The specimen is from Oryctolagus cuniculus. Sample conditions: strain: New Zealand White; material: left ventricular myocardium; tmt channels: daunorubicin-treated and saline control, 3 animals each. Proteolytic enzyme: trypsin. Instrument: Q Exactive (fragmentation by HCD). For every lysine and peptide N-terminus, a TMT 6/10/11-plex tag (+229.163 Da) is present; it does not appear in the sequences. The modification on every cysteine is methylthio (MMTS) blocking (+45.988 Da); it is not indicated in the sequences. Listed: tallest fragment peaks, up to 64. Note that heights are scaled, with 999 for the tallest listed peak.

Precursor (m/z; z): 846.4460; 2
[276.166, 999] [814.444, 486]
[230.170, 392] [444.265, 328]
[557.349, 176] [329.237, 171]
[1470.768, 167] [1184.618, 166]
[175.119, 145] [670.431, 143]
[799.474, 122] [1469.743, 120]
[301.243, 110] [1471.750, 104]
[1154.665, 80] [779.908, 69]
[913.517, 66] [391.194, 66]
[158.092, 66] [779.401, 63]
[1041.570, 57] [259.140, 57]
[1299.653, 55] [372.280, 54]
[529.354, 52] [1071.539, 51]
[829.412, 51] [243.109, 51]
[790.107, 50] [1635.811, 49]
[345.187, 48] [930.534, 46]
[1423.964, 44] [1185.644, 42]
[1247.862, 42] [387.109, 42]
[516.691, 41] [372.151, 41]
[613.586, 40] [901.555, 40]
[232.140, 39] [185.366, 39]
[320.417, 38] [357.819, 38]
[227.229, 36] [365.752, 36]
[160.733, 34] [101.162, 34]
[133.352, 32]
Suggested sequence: VDILENQLM(+15.99)DTR (0.99)
Modifications: oxidation on M9; Precursor error: +0.7 ppm; Backbone bonds with an ion: 11 of 11; Organism: Oryctolagus cuniculus; Observed mass: 1690.877 Da; Order taken from the database: none
Assigned peaks:
158.092  y1-NH3
175.119  y1
230.170  tag ion
243.109  internal NQ
259.140  y2-NH3
276.166  y2
301.243  a1
329.237  b1
372.151  internal ENQ
391.194  y3
444.265  b2
529.354  a3
557.349  b3
670.431  b4
799.474  b5
814.444  precursor-CH4SO++
829.412  y7-CH4SO
913.517  b6
1041.570  b7
1071.539  y9-CH4SO
1154.665  b8
1184.618  y10-CH4SO
1299.653  y11-CH4SO